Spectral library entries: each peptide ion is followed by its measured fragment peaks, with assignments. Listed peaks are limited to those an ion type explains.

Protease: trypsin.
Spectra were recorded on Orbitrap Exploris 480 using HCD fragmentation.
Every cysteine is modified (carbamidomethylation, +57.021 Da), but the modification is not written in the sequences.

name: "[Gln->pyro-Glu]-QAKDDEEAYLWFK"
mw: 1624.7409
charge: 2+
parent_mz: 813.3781
peaks:
  120.081: 317  # imm(F)
  129.102: 999  # y1-H2O+
  130.086: 213  # y1-NH3+
  136.076: 310  # imm(Y)
  147.113: 410  # y1+
  159.092: 365  # imm(W)
  294.181: 370  # y2+
  426.199: 141  # b4+
  480.260: 207  # y3+
  541.226: 111  # b5+
  593.345: 95  # y4+
  827.443: 82  # y6+
  870.343: 74  # b8+
  1033.401: 73  # b9+
  1146.489: 80  # b10+
  1315.587: 69  # y10+
Est. probability: 0.99

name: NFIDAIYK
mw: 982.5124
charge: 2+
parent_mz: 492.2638
peaks:
  120.081: 999  # imm(F)
  129.102: 218  # y1-H2O+
  130.086: 107  # y1-NH3+
  136.076: 178  # imm(Y)
  147.113: 269  # y1+
  157.134: 124  # AI-CO internal
  185.130: 50  # AI internal
  187.072: 37  # DA internal
  229.117: 116  # ID internal
  234.124: 893  # a2+
  245.092: 95  # b2-NH3+
  262.119: 157  # b2+
  292.167: 67  # y2-H2O+
  300.155: 477  # IDA internal
  310.176: 636  # y2+
  375.206: 31  # b3+
  413.240: 68  # IDAI internal
  423.264: 102  # y3+
  447.223: 44  # FIDA internal
  463.219: 65  # DAIY internal
  494.297: 195  # y4+
  609.324: 608  # y5+
  722.408: 434  # y6+
  869.482: 59  # y7+
Est. probability: 0.99

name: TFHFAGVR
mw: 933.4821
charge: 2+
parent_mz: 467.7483
peaks:
  120.081: 158  # imm(F)
  158.093: 61  # y1-NH3+
  175.119: 201  # y1+
  219.112: 14  # FA internal
  221.128: 517  # a2+
  228.134: 12  # AGV internal
  249.122: 25  # b2+
  257.138: 187  # FH-CO internal
  274.186: 11  # y2+
  276.134: 30  # FAG internal
  285.134: 244  # FH internal
  314.181: 38  # y3-NH3+
  331.209: 86  # y3+
  343.690: 817  # y6++
  356.172: 17  # HFA internal
  368.170: 72  # b3-H2O+
  375.202: 18  # FAGV internal
  385.219: 40  # y4-NH3+
  386.181: 191  # b3+
  402.246: 476  # y4+
  413.194: 16  # HFAG internal
  417.224: 67  # y7++
  432.204: 16  # FHF internal
  458.744: 17  # parent-H2O++
  532.290: 44  # y5-NH3+
  549.314: 999  # y5+
  661.313: 11  # b6+
  669.346: 42  # y6-NH3+
  686.373: 498  # y6+
Est. probability: 0.99